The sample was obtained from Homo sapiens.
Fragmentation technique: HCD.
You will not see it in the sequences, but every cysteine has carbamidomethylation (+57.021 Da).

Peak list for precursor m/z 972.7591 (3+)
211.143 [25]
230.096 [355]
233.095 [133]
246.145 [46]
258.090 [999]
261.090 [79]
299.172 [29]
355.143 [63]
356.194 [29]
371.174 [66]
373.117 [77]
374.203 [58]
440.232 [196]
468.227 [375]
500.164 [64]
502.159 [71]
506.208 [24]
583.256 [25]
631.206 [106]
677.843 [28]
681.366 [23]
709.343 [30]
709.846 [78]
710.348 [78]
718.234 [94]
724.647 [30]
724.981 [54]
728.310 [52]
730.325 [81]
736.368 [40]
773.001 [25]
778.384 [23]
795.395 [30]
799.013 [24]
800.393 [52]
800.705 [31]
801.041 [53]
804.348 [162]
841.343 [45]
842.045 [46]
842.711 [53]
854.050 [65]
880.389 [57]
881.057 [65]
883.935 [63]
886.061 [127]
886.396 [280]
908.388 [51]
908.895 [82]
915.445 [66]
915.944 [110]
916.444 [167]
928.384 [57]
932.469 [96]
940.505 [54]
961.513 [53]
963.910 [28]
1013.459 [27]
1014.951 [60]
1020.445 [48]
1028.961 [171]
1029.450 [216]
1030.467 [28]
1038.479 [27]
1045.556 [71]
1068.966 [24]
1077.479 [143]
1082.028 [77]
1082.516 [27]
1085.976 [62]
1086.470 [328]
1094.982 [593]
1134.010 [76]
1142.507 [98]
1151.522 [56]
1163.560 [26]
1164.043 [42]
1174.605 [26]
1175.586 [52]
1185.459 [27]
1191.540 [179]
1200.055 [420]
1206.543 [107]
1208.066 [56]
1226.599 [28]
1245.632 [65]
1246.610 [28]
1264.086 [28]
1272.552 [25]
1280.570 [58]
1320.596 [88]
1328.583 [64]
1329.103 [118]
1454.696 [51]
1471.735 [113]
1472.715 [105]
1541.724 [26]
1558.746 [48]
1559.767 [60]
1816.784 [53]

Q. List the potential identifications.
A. EMPCPLPCDEESPEAELHNHGIQIN (99%)

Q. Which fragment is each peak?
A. 233.10 is a2 | 246.15 is y2 | 261.09 is b2 | 299.17 is GIQ internal | 355.14 is PCP internal | 356.19 is y3-H2O | 371.17 is CPL internal | 373.12 is PCD internal | 374.20 is y3 | 468.23 is PCPL internal | 500.16 is b4-H2O | 502.16 is PCDE internal | 583.26 is PLPCD internal | 631.21 is PCDEE internal | 681.37 is y6 | 718.23 is PCDEES internal | 728.31 is b6 | 736.37 is y13++ | 778.38 is y7-NH3 | 886.06 is y23+++ | 886.40 is y23+++ isotope | 915.45 is y8-NH3 | 932.47 is y8 | 1045.56 is y9 | 1085.98 is y19-H2O++ | 1086.47 is y19-NH3++ | 1094.98 is y19++ | 1142.51 is y20-H2O++ | 1151.52 is y20++ | 1174.61 is y10 | 1191.54 is y21-NH3++ | 1200.06 is y21++ | 1245.63 is y11 | 1328.58 is y23++ | 1454.70 is y13-NH3 | 1471.74 is y13 | 1541.72 is y14-NH3 | 1558.75 is y14